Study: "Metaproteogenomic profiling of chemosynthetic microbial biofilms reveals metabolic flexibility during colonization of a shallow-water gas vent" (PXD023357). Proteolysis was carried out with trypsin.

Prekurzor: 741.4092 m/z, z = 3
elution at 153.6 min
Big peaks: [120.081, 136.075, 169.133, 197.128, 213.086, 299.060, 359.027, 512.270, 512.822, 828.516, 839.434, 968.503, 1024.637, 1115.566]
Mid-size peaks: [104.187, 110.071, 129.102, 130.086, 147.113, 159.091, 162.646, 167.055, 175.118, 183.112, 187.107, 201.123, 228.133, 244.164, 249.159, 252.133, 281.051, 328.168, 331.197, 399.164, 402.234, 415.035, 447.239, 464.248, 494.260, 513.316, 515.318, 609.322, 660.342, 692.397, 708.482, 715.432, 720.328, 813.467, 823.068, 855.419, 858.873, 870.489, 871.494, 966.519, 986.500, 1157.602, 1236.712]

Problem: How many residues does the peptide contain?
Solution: It contains 21 residues.

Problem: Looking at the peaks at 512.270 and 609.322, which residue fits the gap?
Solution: The match is proline (P): gap 97.052, residue mass 97.053.

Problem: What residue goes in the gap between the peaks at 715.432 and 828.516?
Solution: A gap of 113.084 fits leucine or isoleucine (L/I), residue mass 113.084.

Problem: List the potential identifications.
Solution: PATLEPMVFPDPVISIAVTPK, 0.99

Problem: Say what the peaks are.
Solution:
147.113: y1
244.164: y2
515.318: y5
715.432: y7
828.516: y8
1024.637: y10
512.822: y10^2
1236.712: y12
692.397: y13^2
512.270: b5
609.322: b6
839.434: b8
986.500: b9
129.102: y1-H2O
130.086: y1-NH3
249.159: y5-H2O^2
252.133: b3-H2O
494.260: b5-H2O
169.133: internal PV-CO
183.112: internal IS-H2O
197.128: internal PV
201.123: internal IS
213.086: internal PD
328.168: internal PMV
120.081: imm(F)

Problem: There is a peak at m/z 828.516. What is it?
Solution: m/z 828.516 is due to y8, that is, the last 8 residues (ISIAVTPK), charge 1+.

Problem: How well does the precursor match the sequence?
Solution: -0.5 ppm, based on a calculated m/z of 741.4096.

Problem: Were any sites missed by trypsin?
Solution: None were missed.

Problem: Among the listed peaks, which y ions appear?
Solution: y1, y2, y5, y7, y8, y10, y12 and y13.